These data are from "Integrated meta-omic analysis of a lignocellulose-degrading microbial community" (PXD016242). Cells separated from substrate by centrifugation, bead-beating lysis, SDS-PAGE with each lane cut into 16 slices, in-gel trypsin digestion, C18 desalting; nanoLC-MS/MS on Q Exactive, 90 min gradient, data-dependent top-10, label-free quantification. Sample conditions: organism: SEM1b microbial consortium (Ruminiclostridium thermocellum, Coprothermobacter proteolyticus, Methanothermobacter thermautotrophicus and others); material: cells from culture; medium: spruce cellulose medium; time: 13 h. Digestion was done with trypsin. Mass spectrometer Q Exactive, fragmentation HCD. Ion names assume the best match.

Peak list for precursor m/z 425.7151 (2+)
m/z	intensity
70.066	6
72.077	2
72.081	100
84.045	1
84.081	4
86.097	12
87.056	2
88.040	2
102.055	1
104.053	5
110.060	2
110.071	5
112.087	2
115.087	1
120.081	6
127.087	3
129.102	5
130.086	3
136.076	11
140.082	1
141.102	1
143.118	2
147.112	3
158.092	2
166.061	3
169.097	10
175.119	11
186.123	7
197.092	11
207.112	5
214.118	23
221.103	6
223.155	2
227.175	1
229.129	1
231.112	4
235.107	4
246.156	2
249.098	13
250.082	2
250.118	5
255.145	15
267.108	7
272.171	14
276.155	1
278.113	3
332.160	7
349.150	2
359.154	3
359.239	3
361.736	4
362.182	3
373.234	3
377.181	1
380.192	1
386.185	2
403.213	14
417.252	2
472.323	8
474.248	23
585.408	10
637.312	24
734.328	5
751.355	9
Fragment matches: P immonium (70.07), V immonium (72.08), N immonium (87.06), M immonium (104.05), R-NH3 immonium (112.09), Y immonium (136.08), y1-NH3 (158.09), y1 (175.12), a2 (186.12), b2-NH3 (197.09), int. YA-CO (207.11), b2 (214.12), int. YA (235.11), int. NY-CO (250.12), y2-NH3 (255.15), y2 (272.17), int. NY (278.11), int. NYA (349.15), b3 (377.18), y3-NH3 (386.19), y3 (403.21), y4 (474.25), y5 (637.31), y6-NH3 (734.33), y6 (751.36)
Best candidate: VNYAMPR
Probability: 99%
Mods: none; Elemental formula: C37H59N11O10S; Calculated monoisotopic mass: 849.4167 Da; Intensity explained: 67%; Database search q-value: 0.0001; Taxon: Coprothermobacter proteolyticus